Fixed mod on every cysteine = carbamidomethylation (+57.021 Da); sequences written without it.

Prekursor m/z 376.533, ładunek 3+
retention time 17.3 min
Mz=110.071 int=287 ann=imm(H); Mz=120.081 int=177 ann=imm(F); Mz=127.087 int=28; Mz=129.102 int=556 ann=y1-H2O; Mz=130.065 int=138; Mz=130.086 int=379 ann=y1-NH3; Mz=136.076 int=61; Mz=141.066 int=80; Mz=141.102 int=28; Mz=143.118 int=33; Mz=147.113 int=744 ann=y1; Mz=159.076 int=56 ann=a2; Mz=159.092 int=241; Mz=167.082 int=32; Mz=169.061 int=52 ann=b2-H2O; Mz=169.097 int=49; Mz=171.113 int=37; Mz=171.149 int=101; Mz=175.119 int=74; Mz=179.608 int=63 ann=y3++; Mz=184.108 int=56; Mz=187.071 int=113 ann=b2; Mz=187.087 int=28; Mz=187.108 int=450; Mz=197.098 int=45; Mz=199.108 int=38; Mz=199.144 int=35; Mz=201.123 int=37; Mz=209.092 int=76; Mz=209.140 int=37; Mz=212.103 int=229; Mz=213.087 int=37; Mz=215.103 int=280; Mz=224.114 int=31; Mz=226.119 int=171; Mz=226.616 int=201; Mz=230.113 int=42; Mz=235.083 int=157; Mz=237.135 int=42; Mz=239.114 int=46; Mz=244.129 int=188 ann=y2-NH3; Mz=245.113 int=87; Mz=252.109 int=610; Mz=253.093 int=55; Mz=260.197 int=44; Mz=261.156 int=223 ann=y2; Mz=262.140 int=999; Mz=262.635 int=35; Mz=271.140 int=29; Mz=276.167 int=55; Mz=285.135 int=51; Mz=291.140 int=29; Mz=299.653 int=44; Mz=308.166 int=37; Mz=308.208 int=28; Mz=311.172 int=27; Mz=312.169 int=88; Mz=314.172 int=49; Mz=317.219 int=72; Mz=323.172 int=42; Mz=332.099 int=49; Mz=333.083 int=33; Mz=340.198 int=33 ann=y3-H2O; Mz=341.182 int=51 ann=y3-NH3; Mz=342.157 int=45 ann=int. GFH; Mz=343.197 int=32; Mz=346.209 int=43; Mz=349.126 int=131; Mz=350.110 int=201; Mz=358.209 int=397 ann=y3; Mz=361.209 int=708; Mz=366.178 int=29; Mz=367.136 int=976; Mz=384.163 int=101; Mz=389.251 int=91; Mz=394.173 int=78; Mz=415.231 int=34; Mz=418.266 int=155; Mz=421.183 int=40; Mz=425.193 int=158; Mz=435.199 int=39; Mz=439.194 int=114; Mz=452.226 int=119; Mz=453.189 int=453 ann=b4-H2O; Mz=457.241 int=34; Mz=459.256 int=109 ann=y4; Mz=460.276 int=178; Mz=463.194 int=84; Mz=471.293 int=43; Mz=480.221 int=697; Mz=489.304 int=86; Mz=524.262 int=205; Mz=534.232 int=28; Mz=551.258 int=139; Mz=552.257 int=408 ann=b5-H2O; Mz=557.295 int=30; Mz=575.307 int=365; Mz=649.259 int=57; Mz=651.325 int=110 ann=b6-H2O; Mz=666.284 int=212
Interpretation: EGFHVVTPNK
Estimated confidence: 0.98
Modifications: none
Molecular formula: C51H78N14O15
Monoisotopic mass: 1126.5771 Da
Intensity explained: 30%
Backbone bonds with an ion: 5 of 9
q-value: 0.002
Protein match: Bifunctional aspartokinase/homoserine dehydrogenase 1 (thrA, P00561)
Protein positions: 570-579

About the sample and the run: Taxonomy: Escherichia coli. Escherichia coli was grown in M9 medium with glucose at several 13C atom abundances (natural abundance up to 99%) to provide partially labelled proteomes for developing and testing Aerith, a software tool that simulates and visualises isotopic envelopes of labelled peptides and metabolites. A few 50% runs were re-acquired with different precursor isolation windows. Recorded for this sample: material: cells; medium: M9 minimal medium with glucose; extract: TCA-acetone protein extract, FASP tryptic digest; treatment: 13C-glucose labelling; dose: 5% 13C atom abundance. The proteins were cleaved with trypsin. The instrument in this experiment was Orbitrap Fusion; ions were fragmented by HCD.